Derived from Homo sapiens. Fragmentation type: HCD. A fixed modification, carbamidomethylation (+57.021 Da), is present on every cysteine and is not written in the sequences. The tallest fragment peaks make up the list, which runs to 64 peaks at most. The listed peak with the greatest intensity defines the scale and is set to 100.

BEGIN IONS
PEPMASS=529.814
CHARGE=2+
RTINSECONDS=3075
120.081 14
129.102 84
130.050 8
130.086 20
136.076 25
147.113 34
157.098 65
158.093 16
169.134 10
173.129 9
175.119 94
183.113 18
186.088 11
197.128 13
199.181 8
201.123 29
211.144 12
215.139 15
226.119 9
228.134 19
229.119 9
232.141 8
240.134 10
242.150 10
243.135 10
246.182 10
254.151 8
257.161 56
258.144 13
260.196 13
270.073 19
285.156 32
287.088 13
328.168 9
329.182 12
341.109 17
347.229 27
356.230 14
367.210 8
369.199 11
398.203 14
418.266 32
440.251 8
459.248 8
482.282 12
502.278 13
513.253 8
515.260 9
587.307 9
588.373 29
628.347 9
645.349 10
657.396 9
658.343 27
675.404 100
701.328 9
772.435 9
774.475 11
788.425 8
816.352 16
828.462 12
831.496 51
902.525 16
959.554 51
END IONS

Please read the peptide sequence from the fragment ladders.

Taking the precursor at m/z 529.814 with its charge of 2+, we get a neutral mass of 1057.613 Da.

For the y series, read from the C-terminus and start from water plus a proton (19.018):
y1 147.113: +128.095 = K
y2 260.196: +113.083 = L/I
y3 347.229: +87.033 = S
y4 418.266: +71.037 = A
y6 588.373: +170.107 = a gap that fits A + V, or G + L/I (order open)
y7 675.404: +87.031 = S
y8 774.475: +99.071 = V
y9 831.496: +57.021 = G
y10 902.525: +71.029 = A
y11 959.554: +57.029 = G
The gap from the last y ion to the whole peptide (MH+) is 99.07, which corresponds to V

b series (read from the N-terminus; start 1.007, a proton):
b? 157.098: +156.091 = a gap that fits R, or G + V (order open)
b? 228.134: +71.036 = A
b? 285.156: +57.022 = G

That gives VGAGVS[gap 170.107]ASLK; these steps do not settle the rest. Leu and Ile weigh the same, so both are written L.

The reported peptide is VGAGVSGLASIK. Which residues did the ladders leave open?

170.107 Da is GL, whose residues add up to 170.106.
The peptide's calculated mass is 1057.613 Da.

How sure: 99%
What each peak is: 147.113 -> y1; 260.196 -> y2; 347.229 -> y3; 418.266 -> y4; 588.373 -> y6; 675.404 -> y7; 774.475 -> y8; 831.496 -> y9; 902.525 -> y10; 959.554 -> y11; 157.098 -> b2; 228.134 -> b3; 285.156 -> b4; 130.086 -> y1-NH3; 657.396 -> y7-H2O; 129.102 -> a2; 257.161 -> a4; 173.129 -> int. SI-CO; 183.113 -> int. SI-H2O; 186.088 -> int. GAG; 201.123 -> int. SI; 240.134 -> int. SGL-H2O; 242.150 -> int. GLA; 258.144 -> int. SGL; 329.182 -> int. SGLA